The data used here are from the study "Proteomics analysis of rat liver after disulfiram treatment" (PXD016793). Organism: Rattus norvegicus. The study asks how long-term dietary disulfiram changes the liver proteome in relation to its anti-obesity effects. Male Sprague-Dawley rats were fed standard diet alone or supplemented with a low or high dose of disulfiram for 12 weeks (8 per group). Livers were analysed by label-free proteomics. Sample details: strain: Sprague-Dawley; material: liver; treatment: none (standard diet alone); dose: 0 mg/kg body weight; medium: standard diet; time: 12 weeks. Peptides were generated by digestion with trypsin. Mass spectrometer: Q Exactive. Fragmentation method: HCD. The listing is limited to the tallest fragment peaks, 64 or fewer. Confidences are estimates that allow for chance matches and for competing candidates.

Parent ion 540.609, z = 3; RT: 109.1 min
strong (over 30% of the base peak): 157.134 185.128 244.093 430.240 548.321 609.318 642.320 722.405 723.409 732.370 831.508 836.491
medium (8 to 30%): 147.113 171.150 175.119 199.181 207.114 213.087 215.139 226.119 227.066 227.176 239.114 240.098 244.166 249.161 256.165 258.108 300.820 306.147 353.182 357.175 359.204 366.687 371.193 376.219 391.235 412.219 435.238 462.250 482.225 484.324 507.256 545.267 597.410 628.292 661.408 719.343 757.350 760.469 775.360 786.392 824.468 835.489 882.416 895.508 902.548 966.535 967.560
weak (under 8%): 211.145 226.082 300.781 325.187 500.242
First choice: EQIEQFIPQMTAGK, near certain, 99%
Mods: none
Explained intensity: 19%
Protein: Long-chain specific acyl-CoA dehydrogenase, mitochondrial (Acadl, P15650)
Taxon: Rattus norvegicus
Order taken from the database: E1-Q2, E4-Q5, P8-Q9, T11-G13
Ion assignments:
mz,ion
147.113,y1
376.219,y4
507.256,y5
732.370,y7
366.687,y7++
258.108,b2
371.193,b3
628.292,b5
775.360,b6
240.098,b2-H2O
353.182,b3-H2O
482.225,b4-H2O
757.350,b6-H2O
Probable second peptide in the scan: LAAYLLLM(ox)R/2 at m/z 540.32, with y1 175.119, b2 185.128, b3 256.165, y3 435.238, y4 548.321, y5 661.408, y6 824.468, y7 895.508